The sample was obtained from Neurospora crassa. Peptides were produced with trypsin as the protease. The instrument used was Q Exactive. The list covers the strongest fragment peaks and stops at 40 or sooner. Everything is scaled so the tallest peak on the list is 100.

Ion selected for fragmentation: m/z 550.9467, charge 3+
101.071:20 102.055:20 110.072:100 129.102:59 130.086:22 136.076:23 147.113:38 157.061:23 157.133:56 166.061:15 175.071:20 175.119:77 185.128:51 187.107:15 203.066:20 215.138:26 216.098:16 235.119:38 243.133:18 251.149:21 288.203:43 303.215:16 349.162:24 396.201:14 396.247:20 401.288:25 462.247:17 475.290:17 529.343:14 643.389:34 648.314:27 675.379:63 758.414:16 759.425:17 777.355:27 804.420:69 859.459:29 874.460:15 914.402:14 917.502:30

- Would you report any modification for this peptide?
  No, nothing to report.

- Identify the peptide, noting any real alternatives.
  SDPHNLQTDNQIIR
Assignment confidence: 99%

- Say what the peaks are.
  immonium Q 101.071
immonium H 110.072
a2 175.071
y1 175.119
b2 203.066
y2 288.203
internal PHN 349.162
y3 401.288
internal PHNL 462.247
y4 529.343
y5 643.389
y6 758.414
y7 859.459